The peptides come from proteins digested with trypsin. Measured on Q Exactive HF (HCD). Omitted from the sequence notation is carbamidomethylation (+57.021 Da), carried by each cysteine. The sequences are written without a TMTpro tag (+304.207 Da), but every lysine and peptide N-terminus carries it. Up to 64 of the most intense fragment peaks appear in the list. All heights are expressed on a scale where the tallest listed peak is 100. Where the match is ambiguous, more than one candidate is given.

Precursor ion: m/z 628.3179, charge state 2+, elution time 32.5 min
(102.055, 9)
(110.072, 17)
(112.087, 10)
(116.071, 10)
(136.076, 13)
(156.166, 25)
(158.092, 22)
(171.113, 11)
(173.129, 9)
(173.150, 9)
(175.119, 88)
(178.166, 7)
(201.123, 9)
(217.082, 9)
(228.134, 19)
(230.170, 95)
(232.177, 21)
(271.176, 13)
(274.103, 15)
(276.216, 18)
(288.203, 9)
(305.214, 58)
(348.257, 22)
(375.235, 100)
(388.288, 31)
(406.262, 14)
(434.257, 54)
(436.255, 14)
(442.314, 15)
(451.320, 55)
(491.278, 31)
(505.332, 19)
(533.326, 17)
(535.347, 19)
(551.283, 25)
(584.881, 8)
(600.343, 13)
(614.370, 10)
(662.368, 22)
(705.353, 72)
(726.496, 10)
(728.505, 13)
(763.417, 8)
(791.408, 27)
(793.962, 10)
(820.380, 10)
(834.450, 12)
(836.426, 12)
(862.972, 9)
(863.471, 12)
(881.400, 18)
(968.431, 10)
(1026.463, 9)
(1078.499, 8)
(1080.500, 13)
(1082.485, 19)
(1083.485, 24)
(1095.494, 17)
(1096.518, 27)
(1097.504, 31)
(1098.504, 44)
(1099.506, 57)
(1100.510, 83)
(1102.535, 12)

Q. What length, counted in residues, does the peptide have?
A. Its length is 8 residues.

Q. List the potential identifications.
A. MDTNDSLR (prob. 0.99)

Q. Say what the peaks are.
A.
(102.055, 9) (none)
(110.072, 17) (none)
(112.087, 10) (imm(R-NH3))
(116.071, 10) (none)
(136.076, 13) (none)
(156.166, 25) (none)
(158.092, 22) (y1-NH3)
(171.113, 11) (none)
(173.129, 9) (none)
(173.150, 9) (none)
(175.119, 88) (y1)
(178.166, 7) (none)
(201.123, 9) (none)
(217.082, 9) (none)
(228.134, 19) (none)
(230.170, 95) (none)
(232.177, 21) (none)
(271.176, 13) (y2-NH3)
(274.103, 15) (none)
(276.216, 18) (none)
(288.203, 9) (y2)
(305.214, 58) (cleaved tag)
(348.257, 22) (none)
(375.235, 100) (y3)
(388.288, 31) (none)
(406.262, 14) (none)
(434.257, 54) (none)
(436.255, 14) (b1)
(442.314, 15) (none)
(451.320, 55) (none)
(491.278, 31) (none)
(505.332, 19) (none)
(533.326, 17) (none)
(535.347, 19) (none)
(551.283, 25) (b2)
(584.881, 8) (none)
(600.343, 13) (none)
(614.370, 10) (none)
(662.368, 22) (none)
(705.353, 72) (y6)
(726.496, 10) (none)
(728.505, 13) (none)
(763.417, 8) (none)
(791.408, 27) (none)
(793.962, 10) (none)
(820.380, 10) (y7)
(834.450, 12) (none)
(836.426, 12) (none)
(862.972, 9) (none)
(863.471, 12) (none)
(881.400, 18) (b5)
(968.431, 10) (b6)
(1026.463, 9) (none)
(1078.499, 8) (none)
(1080.500, 13) (none)
(1082.485, 19) (none)
(1083.485, 24) (none)
(1095.494, 17) (none)
(1096.518, 27) (none)
(1097.504, 31) (none)
(1098.504, 44) (none)
(1099.506, 57) (none)
(1100.510, 83) (none)
(1102.535, 12) (none)

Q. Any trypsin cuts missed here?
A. It has none.